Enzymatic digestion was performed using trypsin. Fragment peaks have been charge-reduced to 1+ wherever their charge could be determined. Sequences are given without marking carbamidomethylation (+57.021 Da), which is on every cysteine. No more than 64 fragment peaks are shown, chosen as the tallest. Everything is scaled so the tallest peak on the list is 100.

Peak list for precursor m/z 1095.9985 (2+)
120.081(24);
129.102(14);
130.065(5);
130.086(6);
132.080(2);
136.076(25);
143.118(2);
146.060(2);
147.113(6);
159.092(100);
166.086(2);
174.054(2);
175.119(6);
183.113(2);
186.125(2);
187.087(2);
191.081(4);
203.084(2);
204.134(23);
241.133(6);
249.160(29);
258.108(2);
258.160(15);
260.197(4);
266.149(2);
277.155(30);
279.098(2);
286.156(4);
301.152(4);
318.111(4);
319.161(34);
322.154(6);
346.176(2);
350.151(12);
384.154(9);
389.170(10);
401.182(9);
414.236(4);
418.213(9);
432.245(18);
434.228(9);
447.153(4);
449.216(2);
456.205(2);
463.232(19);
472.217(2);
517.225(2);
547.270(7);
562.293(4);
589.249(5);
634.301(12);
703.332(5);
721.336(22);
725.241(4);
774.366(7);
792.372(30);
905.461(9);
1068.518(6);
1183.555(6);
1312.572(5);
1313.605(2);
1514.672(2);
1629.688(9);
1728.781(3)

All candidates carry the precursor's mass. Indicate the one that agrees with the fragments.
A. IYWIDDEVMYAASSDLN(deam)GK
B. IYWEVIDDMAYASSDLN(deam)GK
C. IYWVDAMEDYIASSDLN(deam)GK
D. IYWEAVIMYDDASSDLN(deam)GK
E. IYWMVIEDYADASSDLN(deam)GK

The answer is C, IYWVDAMEDYIASSDLN(deam)GK. Matched b and y ions by option: 11 for A, 11 for B, 18 for C, 11 for D and 11 for E.

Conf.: confident
Identified fragments: 159.09 = immonium W | 319.16 = y3+ | 277.16 = b2+ | 792.37 = y8+ | 249.16 = a2+ | 136.08 = immonium Y | 204.13 = y2+ | 721.34 = y7+ | 463.23 = b3+ | 432.25 = y4+ | 258.16 = internal-WV-CO | 129.10 = y1-H2O+ | 634.30 = y6+ | 350.15 = internal-YW | 905.46 = y9+ | 1629.69 = y15+ | 401.18 = internal-WVD | 547.27 = y5+ | 774.37 = y8-H2O+ | 147.11 = y1+ | 1183.56 = y11+ | 322.15 = internal-YW-CO | 130.09 = y1-NH3+ | 1068.52 = y10+ | 1312.57 = y12+ | 703.33 = y7-H2O+ | 562.29 = b4+ | 318.11 = internal-DAM | 447.15 = internal-DAME | 414.24 = y4-H2O+ | 301.15 = y3-H2O+ | 286.16 = internal-WV | 1728.78 = y16+ | 279.10 = internal-DY | 1514.67 = y14+ | 472.22 = internal-WVDA | 449.22 = internal-YWV | 186.13 = y2-H2O+ | 203.08 = internal-AM